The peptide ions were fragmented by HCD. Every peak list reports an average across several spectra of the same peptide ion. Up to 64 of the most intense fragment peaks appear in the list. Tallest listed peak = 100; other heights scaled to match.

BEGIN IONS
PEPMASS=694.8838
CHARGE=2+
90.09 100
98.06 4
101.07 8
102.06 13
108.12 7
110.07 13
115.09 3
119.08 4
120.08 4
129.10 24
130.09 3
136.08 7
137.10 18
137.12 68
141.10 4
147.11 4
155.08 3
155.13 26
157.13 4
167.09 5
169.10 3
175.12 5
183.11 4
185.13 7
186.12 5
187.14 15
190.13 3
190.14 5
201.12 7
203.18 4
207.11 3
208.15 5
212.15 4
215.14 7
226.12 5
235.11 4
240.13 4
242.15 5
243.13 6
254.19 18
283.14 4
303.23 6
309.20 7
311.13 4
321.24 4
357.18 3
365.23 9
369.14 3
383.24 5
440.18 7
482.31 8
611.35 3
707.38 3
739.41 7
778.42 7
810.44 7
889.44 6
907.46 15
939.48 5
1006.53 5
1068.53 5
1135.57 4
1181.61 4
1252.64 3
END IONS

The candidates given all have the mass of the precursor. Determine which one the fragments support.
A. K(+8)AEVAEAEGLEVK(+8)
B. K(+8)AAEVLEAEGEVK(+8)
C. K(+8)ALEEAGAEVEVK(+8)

Answer: C, K(+8)ALEEAGAEVEVK(+8). Counting the matched b and y ions gives 9 for A, 8 for B and 18 for C.

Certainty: 0.99
Peak annotations:
155.13  y(1)
254.19  y(2)
383.24  y(3)
482.31  y(4)
611.35  y(5)
739.41  y(7)
810.44  y(8)
939.48  y(9)
1068.53  y(10)
1181.61  y(11)
1252.64  y(12)
208.15  b(2)
321.24  b(3)
707.38  b(7)
778.42  b(8)
907.46  b(9)
1006.53  b(10)
1135.57  b(11)
137.12  y(1)-H2O
365.23  y(3)-H2O
190.14  b(2)-H2O
303.23  b(3)-H2O
889.44  b(9)-H2O
357.18  internal GAEV
102.06  Imm-E